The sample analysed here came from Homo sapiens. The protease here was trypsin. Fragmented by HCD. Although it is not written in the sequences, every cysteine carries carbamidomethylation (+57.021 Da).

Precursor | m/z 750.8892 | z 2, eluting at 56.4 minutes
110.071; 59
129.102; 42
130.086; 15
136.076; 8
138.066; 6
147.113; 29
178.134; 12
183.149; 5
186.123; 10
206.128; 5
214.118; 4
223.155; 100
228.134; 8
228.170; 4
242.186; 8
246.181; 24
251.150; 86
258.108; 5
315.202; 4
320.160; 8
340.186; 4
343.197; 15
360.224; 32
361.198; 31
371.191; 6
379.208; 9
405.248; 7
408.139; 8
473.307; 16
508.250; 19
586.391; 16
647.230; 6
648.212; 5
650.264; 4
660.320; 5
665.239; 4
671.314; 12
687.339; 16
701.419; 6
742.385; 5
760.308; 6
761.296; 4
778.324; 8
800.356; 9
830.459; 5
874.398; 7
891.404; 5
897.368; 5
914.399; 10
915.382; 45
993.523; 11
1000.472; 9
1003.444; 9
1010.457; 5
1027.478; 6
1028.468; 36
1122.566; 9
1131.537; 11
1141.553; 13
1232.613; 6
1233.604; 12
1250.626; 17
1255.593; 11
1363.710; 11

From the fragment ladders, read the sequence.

A neutral mass of 1499.764 Da follows from the precursor at m/z 750.8892 with charge 2+.

y-ion ladder, read starting at the C-terminus, from H2O plus a proton (19.018):
y1 147.113: +128.095 = K
y2 246.181: +99.068 = V
y3 360.224: +114.043 = N
y4 473.307: +113.083 = L/I
y5 586.391: +113.084 = L/I
y6 701.419: +115.028 = D
y7 830.459: +129.040 = a gap consistent with E
y8 993.523: +163.064 = Y
y9 1122.566: +129.043 = E
y10 1250.626: +128.060 = Q
y11 1363.710: +113.084 = L/I
Taking the last y ion from MH+ leaves 137.06 = H

b-ion ladder, read starting at the N-terminus, from a single proton (1.007):
b2 251.150: +250.143 = possibly H + L/I (order not shown)
b3 379.208: +128.058 = Q
b4 508.250: +129.042 = E
b5 671.314: +163.064 = Y
b6 800.356: +129.042 = a gap consistent with E
b7 915.382: +115.026 = D
b8 1028.468: +113.086 = L/I
b9 1141.553: +113.085 = L/I
b10 1255.593: +114.040 = N
Delta mass, final b ion to full peptide (MH+ minus water): 227.17 = possibly K + V (order not shown)

Together the steps give HLQEY[gap 129.042]DLLNVK, with each open stretch written as its mass. Read L as L or I.

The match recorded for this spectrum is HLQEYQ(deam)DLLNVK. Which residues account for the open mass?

The gap of 129.042 is Q(deam), calculated 129.043.
Whole peptide: calculated 1499.762 Da, measured 1499.764.

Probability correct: 99%
Matched peaks: 147.113: y(1) | 246.181: y(2) | 360.224: y(3) | 473.307: y(4) | 586.391: y(5) | 701.419: y(6) | 830.459: y(7) | 993.523: y(8) | 1122.566: y(9) | 1250.626: y(10) | 1363.710: y(11) | 251.150: b(2) | 379.208: b(3) | 508.250: b(4) | 671.314: b(5) | 800.356: b(6) | 915.382: b(7) | 1028.468: b(8) | 1141.553: b(9) | 1255.593: b(10) | 129.102: y(1)-H2O | 130.086: y(1)-NH3 | 228.170: y(2)-H2O | 343.197: y(3)-NH3 | 1232.613: y(10)-H2O | 1233.604: y(10)-NH3 | 361.198: b(3)-H2O | 897.368: b(7)-H2O | 1010.457: b(8)-H2O | 223.155: a(2) | 1000.472: a(8) | 186.123: int NV-CO | 214.118: int NV | 228.134: int LN | 258.108: int QE | 371.191: int LQE | 408.139: int YQ(deam)D | 110.071: imm. H | 136.076: imm. Y